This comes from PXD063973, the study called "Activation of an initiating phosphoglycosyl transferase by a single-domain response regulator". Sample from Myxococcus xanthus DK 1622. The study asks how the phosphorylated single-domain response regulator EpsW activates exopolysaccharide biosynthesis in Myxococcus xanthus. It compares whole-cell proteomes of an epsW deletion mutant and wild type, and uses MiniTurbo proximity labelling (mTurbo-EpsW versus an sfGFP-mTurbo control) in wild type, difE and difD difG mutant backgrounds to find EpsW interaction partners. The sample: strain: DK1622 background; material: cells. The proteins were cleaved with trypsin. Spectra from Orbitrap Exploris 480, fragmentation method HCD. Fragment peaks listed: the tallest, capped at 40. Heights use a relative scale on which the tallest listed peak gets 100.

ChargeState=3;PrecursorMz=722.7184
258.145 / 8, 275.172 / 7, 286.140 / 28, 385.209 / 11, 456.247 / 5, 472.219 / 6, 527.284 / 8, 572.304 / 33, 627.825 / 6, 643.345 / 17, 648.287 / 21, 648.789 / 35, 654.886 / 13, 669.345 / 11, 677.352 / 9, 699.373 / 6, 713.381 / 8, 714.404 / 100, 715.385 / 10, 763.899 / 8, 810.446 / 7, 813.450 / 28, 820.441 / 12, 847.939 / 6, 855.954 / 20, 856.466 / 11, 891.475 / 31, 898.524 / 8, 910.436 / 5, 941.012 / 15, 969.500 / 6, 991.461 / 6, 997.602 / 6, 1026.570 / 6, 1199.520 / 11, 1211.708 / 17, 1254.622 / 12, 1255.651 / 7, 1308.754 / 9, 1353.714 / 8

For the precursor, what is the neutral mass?
(m/z − 1.00728) × 3 = 2165.133 Da.

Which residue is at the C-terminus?
Lysine, symbol K.

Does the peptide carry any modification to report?
No, none.

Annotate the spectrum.
258.145 -> a3, 275.172 -> y2, 286.140 -> b3, 385.209 -> b4, 456.247 -> b5, 527.284 -> b6, 572.304 -> y5, 627.825 -> b13^2, 643.345 -> y6, 677.352 -> b14^2, 699.373 -> y14^2, 763.899 -> y15^2, 813.450 -> y8, 820.441 -> y16^2, 855.954 -> y17^2, 891.475 -> y18^2, 941.012 -> y19^2, 1026.570 -> y10, 1254.622 -> b13, 1353.714 -> b14

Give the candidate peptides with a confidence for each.
ADVVAALEGGEKNVVAAPAEQK
Confidence in the match: 99%

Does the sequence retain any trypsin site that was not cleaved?
1, after K12.

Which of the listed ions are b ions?
b3, b4, b5, b6, b13 and b14.